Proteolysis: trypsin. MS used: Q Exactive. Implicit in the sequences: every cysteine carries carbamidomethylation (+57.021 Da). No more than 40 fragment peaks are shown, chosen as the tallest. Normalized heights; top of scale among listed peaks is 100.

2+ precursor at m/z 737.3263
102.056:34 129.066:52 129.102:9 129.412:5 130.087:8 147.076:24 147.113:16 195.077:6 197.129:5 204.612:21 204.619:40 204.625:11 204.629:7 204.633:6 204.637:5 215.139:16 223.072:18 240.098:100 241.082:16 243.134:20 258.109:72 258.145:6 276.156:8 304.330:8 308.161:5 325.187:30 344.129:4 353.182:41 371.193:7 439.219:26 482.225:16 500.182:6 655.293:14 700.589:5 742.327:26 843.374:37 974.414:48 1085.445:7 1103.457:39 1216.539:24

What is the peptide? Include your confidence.
1) EQIEMTSSEYEK: 99%

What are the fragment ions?
102.056: a1, 129.102: y1-H2O, 130.087: y1-NH3, 147.113: y1, 215.139: int. IE-CO, 240.098: b2-H2O, 241.082: b2-NH3, 243.134: int. IE, 258.109: b2, 258.145: y2-H2O, 276.156: y2, 353.182: b3-H2O, 371.193: b3, 439.219: y3, 482.225: b4-H2O, 655.293: y5, 742.327: y6, 843.374: y7, 974.414: y8, 1085.445: y9-H2O, 1103.457: y9, 1216.539: y10

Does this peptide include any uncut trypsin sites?
There are none.